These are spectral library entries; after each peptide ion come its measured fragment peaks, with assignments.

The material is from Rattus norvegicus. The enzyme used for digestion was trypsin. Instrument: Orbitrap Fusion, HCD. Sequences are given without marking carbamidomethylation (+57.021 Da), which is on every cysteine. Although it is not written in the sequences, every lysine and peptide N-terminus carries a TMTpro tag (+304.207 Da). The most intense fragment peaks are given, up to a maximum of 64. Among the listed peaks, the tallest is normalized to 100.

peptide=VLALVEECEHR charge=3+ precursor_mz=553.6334
120.0808 : 1;
155.0927 : 1;
157.1334 : 2 (internal-LA-CO);
158.0923 : 3 (y1-NH3);
173.4997 : 6;
175.1189 : 23 (y1);
185.1283 : 2 (internal-LA);
185.1647 : 3 (internal-LV-CO);
199.0712 : 2;
201.1232 : 5 (internal-VE-CO);
211.1441 : 2;
213.1598 : 2 (internal-LV);
229.1181 : 3 (internal-VE);
230.1700 : 3;
233.1802 : 2;
241.0818 : 2 (internal-EE-H2O);
252.1453 : 5;
259.0922 : 1 (internal-EE);
267.1086 : 1 (internal-EH);
278.1248 : 2;
292.6154 : 2 (y4-NH3 2+);
294.1669 : 2 (y2-H2O);
295.1514 : 6 (y2-NH3);
300.1921 : 2;
301.1290 : 2 (y4 2+);
305.2142 : 8 (intact tag);
312.1777 : 24 (y2);
322.2407 : 2;
356.6449 : 3 (y5-H2O 2+);
376.2878 : 10 (a1);
401.1125 : 2;
403.2793 : 2;
404.2827 : 40 (b1);
412.1610 : 1;
421.1661 : 4 (y6-H2O 2+);
423.2094 : 2 (y3-H2O);
430.1712 : 1 (y6 2+);
441.2201 : 6 (y3);
451.3195 : 3;
489.3718 : 2 (a2);
516.3635 : 2;
517.3666 : 48 (b2);
538.3512 : 1;
560.4086 : 6 (a3);
583.3565 : 3;
584.2250 : 1 (y4-NH3);
587.4017 : 4;
588.4037 : 100 (b3);
601.2506 : 17 (y4);
673.4930 : 5 (a4);
700.4840 : 2;
701.4877 : 40 (b4);
712.2830 : 4 (y5-H2O);
713.2690 : 2 (y5-NH3);
730.2932 : 20 (y5);
800.5550 : 4 (b5);
841.3248 : 10 (y6-H2O);
842.3146 : 2 (y6-NH3);
859.3354 : 36 (y6);
941.3796 : 2 (y7-NH3);
958.4040 : 18 (y7);
1071.4884 : 4 (y8);
1142.5236 : 1 (y9);
1255.6072 : 1 (y10)
ID confidence: near certain